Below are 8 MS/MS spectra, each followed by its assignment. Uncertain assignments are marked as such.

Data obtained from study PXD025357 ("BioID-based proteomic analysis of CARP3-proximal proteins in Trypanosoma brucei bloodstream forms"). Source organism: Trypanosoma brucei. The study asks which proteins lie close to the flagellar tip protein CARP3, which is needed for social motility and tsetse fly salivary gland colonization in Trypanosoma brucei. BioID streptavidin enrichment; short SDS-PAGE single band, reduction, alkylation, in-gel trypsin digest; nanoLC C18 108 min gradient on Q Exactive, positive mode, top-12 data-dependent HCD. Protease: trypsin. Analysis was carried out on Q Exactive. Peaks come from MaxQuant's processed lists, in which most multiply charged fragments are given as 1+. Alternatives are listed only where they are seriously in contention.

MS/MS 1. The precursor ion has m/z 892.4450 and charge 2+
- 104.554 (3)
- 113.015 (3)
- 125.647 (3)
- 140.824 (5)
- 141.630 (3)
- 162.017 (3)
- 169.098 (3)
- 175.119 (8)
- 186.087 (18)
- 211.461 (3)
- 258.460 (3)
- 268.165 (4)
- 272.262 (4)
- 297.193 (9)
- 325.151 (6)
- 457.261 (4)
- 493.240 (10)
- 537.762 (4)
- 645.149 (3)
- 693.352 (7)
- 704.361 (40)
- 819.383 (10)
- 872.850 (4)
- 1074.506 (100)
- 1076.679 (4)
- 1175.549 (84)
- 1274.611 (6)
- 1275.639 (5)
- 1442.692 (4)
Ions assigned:
169.098  internal PA
175.119  y(1)
186.087  b(2)
268.165  internal PAV
325.151  b(4)-NH3
493.240  b(6)-NH3
537.762  y(10)^2
693.352  b(8)-NH3
704.361  y(6)
819.383  y(7)
1074.506  y(10)
1175.549  y(11)
1274.611  y(12)
1442.692  y(14)
Proposed peptide: ANVGPAVTPASN[+0.9840]AEEVTR [probable, 90%]
Observed mass: 1782.875 Da

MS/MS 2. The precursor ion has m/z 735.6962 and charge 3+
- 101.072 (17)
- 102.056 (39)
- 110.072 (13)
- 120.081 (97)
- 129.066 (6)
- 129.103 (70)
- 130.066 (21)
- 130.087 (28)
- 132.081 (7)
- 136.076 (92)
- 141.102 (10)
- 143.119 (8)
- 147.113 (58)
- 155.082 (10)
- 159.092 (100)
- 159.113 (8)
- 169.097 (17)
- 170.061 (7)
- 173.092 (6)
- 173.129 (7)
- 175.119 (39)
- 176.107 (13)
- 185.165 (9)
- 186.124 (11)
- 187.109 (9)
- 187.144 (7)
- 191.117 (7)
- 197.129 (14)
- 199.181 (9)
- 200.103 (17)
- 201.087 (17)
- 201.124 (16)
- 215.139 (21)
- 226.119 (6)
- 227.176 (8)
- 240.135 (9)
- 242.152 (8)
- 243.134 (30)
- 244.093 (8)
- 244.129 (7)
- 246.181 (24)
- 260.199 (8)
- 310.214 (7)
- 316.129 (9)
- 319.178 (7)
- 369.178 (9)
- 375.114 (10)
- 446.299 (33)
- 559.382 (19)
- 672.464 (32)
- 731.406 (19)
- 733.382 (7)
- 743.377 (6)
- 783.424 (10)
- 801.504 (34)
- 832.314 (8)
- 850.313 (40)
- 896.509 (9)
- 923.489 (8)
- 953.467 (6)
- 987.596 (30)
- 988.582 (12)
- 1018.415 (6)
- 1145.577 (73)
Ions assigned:
101.072  a(2)
102.056  Imm-E
120.081  Imm-F
129.066  b(2)
129.103  y(1)-H2O
130.087  y(1)-NH3
141.102  internal PA-CO
147.113  y(1)
159.092  Imm-W
169.097  internal PA
173.092  internal AE-CO
173.129  y(3)^2
199.181  internal LL-CO
200.103  b(3)
201.087  internal AE
201.124  internal TV
215.139  y(4)-NH3^2
227.176  internal LL
240.135  internal PAA
243.134  internal EL
246.181  y(2)
316.129  internal EW
369.178  internal PAAE
375.114  internal SN[+0.9840]GD
446.299  y(4)
559.382  y(5)
672.464  y(6)
801.504  y(7)
832.314  b(9)-H2O
850.313  b(9)
987.596  y(8)
1018.415  b(11)
Proposed peptide: AGAFESN[+0.9840]GDPAAEWELLTVVK [probable, 90%]
Observed mass: 2204.067 Da

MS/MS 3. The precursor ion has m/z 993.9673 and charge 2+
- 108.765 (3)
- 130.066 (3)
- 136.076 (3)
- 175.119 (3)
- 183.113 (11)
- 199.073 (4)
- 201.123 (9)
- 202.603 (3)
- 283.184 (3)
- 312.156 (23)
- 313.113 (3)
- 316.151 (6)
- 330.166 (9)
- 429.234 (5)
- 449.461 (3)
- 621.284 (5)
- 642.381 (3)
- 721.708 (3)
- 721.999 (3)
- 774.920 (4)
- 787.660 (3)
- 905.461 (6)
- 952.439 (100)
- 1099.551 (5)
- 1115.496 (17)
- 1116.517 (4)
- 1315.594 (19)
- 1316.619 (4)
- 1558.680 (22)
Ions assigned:
136.076  Imm-Y
175.119  y(1)
183.113  b(2)-H2O
201.123  b(2)
312.156  b(3)-H2O
316.151  internal SEV
330.166  b(3)
429.234  b(4)
621.284  y(5)
952.439  y(8)
1115.496  y(9)
Proposed peptide: ISEVN[+0.9840]GASLYPYAESTER [probable, 90%]
Observed mass: 1985.920 Da

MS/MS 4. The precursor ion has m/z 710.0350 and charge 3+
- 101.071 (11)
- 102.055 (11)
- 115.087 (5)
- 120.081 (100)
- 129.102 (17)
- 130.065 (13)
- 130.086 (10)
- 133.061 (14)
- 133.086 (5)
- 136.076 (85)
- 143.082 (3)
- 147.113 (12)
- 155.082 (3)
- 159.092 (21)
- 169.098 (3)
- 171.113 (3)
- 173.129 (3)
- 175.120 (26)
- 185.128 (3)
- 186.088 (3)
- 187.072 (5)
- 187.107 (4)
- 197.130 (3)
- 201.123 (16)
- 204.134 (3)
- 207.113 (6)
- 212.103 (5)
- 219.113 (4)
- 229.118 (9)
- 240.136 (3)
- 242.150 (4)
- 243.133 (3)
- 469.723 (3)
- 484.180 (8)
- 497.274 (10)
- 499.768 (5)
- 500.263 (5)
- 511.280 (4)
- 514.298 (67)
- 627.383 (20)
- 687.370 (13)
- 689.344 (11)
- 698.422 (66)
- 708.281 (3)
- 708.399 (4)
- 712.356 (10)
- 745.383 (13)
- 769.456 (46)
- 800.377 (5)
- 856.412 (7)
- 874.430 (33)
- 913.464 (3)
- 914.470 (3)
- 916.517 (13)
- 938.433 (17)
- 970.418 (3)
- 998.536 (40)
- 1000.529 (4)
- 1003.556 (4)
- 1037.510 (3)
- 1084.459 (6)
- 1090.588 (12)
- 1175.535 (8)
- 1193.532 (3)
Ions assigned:
101.071  Imm-Q
102.055  Imm-E
115.087  internal AA-CO
120.081  Imm-F
136.076  Imm-Y
143.082  internal AA
171.113  a(2)
175.120  y(1)
185.128  internal AL
219.113  internal FA
243.133  internal LE
497.274  y(4)-NH3
511.280  b(5)
514.298  y(4)
627.383  y(5)
698.422  y(6)
769.456  y(7)
800.377  y(14)-NH3^2
856.412  b(8)-H2O
874.430  b(8)
916.517  y(8)
1003.556  y(9)
1090.588  y(10)
1193.532  b(11)-H2O
Proposed peptide: TPQALAEYYSSFAALPLER at M+1 [probable, 90%]
Observed mass: 2127.083 Da (M+1 peak)

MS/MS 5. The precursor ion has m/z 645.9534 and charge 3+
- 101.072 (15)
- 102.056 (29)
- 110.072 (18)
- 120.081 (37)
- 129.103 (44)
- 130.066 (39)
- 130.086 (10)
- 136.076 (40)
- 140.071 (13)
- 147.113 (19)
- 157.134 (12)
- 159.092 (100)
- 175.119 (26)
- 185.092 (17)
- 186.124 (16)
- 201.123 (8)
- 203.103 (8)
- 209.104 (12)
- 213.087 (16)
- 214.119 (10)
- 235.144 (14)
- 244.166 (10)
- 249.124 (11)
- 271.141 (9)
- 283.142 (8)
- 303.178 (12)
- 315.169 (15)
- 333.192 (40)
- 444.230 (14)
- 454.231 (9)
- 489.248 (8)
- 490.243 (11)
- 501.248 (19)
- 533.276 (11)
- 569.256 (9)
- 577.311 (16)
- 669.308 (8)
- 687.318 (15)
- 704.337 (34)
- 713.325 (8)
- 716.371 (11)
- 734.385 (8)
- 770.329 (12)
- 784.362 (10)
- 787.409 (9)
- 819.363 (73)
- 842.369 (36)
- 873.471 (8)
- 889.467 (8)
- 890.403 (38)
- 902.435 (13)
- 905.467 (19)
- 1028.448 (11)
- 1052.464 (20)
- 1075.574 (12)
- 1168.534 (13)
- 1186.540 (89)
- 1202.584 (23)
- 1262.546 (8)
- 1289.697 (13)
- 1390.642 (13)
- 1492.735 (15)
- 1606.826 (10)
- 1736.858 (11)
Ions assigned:
102.056  a(1)
129.103  y(1)-H2O
130.086  y(1)-NH3
147.113  y(1)
159.092  Imm-W
203.103  a(2)
213.087  b(2)-H2O
315.169  internal KGE
333.192  y(2)
501.248  internal EWKG
533.276  y(4)
569.256  y(14)^3
704.337  y(6)
713.325  b(6)-H2O
819.363  y(7)
842.369  b(7)-H2O
890.403  y(8)
1028.448  b(8)-H2O
1262.546  y(11)
1390.642  y(12)
Proposed peptide: ETEWKGEWAN[+0.9840]GNAEWK [secure, 99%]
Observed mass: 1934.838 Da

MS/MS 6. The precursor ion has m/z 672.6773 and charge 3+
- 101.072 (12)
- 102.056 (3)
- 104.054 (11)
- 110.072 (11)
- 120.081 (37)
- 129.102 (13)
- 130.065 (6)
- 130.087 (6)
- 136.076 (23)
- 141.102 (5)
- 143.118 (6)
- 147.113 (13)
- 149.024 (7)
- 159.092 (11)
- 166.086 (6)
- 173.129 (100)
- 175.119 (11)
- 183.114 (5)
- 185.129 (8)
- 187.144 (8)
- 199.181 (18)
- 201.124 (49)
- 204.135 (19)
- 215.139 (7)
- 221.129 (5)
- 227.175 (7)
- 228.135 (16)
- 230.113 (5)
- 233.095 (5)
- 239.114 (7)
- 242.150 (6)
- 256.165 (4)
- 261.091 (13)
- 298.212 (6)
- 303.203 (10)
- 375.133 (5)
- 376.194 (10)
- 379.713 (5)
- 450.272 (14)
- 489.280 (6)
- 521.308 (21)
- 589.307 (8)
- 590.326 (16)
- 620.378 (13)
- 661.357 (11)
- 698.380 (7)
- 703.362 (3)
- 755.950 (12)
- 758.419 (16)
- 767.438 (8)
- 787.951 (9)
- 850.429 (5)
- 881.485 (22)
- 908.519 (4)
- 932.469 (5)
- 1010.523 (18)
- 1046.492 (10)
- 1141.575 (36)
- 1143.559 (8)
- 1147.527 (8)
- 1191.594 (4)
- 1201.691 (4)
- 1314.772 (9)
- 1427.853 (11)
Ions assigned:
101.072  Imm-Q
102.056  Imm-E
129.102  y(1)-H2O
130.087  y(1)-NH3
147.113  y(1)
159.092  Imm-W
228.135  b(2)
589.307  y(5)
1046.492  y(10)
Proposed peptide: INTQWLLTS[-18.0106]GTTEANAWK [outside chance, 10%]; INTQWLLTSGT[-18.0106]TEANAWK [outside chance, 10%]; INTQWLLTSGTT[-18.0106]EANAWK [outside chance, 10%]; other [favoured, 70%]
Observed mass: 2015.010 Da

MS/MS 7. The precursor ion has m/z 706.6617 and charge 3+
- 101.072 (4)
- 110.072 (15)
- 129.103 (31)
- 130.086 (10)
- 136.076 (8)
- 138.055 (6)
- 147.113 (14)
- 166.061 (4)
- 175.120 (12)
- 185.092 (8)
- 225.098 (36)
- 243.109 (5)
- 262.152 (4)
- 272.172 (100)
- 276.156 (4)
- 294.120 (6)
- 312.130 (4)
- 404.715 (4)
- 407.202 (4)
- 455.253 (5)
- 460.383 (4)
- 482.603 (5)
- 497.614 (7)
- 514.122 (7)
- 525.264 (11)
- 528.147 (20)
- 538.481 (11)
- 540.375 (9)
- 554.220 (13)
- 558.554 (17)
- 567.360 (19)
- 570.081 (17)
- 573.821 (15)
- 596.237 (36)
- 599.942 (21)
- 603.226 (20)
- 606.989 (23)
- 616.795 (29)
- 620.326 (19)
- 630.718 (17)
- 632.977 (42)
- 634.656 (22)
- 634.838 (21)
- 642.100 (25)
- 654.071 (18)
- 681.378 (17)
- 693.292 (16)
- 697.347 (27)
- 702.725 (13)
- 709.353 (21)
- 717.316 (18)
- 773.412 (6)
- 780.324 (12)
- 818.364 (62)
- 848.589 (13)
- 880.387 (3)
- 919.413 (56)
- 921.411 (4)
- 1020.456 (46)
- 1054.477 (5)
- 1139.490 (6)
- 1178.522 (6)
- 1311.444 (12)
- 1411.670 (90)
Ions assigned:
101.072  Imm-Q
110.072  Imm-H
175.120  y(1)
225.098  b(2)
243.109  internal GGQ
262.152  y(2)
294.120  b(3)-H2O
312.130  b(3)
407.202  b(4)-H2O
717.316  y(7)
818.364  y(8)
919.413  y(9)
1020.456  y(10)
1178.522  y(12)
Proposed peptide: SHSITTAGGQGTTTTN[-17.0265]GAETSR [outside chance, 35%]; other [favoured, 65%]
Observed mass: 2116.963 Da

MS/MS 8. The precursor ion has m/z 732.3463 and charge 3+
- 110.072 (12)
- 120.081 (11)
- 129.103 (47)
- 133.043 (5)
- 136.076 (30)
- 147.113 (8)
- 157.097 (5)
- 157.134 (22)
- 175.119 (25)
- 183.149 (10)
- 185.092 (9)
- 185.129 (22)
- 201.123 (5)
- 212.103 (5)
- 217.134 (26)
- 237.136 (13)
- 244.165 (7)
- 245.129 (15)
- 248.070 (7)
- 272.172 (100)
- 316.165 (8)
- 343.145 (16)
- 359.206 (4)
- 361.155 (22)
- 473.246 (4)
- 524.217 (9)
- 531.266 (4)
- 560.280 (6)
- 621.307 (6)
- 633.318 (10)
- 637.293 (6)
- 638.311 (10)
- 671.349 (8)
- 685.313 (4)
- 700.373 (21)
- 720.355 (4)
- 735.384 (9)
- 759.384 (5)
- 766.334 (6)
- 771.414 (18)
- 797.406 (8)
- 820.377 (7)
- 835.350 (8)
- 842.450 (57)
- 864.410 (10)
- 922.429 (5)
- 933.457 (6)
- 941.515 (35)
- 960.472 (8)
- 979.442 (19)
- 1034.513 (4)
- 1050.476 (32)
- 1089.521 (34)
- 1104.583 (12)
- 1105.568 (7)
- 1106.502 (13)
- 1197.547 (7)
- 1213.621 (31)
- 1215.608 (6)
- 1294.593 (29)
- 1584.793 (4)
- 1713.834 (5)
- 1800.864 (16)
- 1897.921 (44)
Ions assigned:
136.076  Imm-Y
175.119  y(1)
183.149  a(2)
272.172  y(2)
637.293  y(5)
766.334  y(6)
797.406  b(7)
922.429  y(8)
960.472  b(8)
1089.521  b(9)
1106.502  y(10)
Proposed peptide: PIDRDVTYEPSGVESYDPR [probable, 90%]
Observed mass: 2194.017 Da